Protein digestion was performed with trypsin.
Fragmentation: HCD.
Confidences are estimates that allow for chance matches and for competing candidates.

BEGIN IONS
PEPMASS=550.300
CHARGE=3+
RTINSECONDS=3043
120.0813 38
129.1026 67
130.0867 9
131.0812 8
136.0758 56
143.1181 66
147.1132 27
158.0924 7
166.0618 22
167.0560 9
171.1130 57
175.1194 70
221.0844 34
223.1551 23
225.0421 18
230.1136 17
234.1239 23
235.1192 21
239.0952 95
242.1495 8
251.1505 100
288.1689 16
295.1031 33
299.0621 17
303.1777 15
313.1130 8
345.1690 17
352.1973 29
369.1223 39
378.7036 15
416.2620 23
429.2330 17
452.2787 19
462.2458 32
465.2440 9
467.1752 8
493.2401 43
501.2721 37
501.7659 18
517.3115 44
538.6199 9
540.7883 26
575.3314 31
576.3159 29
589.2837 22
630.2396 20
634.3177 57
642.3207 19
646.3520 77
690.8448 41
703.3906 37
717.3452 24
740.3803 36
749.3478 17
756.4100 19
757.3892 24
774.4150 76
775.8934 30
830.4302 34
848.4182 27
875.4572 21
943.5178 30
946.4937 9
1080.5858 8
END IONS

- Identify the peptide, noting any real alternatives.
  HPQVLQATQETLQR (probable, 90%)

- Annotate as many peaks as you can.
  646.35 y5, 175.12 y1, 517.31 y4, 703.39 b6, 462.25 b4, 575.33 b5, 352.20 b6++, 757.39 b7-NH3, 416.26 y3, 235.12 b2, 756.41 y13++, 345.17 b3-H2O, 429.23 b8-H2O++, 288.17 b5++, 303.18 y2, 946.49 y8, 465.24 y8-NH3++, 158.09 y1-NH3

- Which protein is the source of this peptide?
  5-aminolevulinate synthase, erythroid-specific, mitochondrial (ALAS2, P22557), residues 205 to 218.